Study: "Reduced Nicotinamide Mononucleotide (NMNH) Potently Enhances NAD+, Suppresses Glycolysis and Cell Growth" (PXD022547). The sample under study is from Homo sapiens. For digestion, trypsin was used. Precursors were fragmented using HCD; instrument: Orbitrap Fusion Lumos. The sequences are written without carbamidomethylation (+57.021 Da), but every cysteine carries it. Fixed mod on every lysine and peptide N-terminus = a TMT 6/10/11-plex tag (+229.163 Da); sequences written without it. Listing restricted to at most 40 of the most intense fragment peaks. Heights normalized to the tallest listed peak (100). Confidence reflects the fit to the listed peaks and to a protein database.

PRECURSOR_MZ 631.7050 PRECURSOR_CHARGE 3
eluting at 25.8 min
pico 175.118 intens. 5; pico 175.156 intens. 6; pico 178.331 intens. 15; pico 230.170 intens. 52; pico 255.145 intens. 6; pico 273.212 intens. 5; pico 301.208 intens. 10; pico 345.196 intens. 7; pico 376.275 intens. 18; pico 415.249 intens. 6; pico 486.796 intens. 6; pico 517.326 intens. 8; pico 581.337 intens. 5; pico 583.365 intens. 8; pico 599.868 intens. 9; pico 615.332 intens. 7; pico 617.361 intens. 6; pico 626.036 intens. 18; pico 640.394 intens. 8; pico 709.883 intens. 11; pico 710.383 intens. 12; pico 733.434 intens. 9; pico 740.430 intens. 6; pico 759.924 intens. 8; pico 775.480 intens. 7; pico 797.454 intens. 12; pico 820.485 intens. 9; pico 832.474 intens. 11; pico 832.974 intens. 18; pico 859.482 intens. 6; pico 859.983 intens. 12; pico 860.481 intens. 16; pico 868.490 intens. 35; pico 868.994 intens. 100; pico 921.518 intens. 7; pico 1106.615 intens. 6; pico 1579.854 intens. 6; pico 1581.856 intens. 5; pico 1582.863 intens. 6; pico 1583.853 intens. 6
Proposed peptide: ANAEKTSGSNVK
Reliability: firm
Runners-up: none close
Mods: only the fixed ones | Elemental formula: C72[13C]12H144N19[15N]3O26 | Share of listed intensity explained: 28% | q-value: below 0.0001 | Protein's organism: Homo sapiens | Observed mass: 1892.093 Da
Fragment assignments:
230.17 cleaved tag
273.21 a1
301.21 b1
376.28 y1
415.25 b2
486.80 b5++
615.33 b4
709.88 b10++
710.38 b10++ isotope
733.43 y5
921.52 y7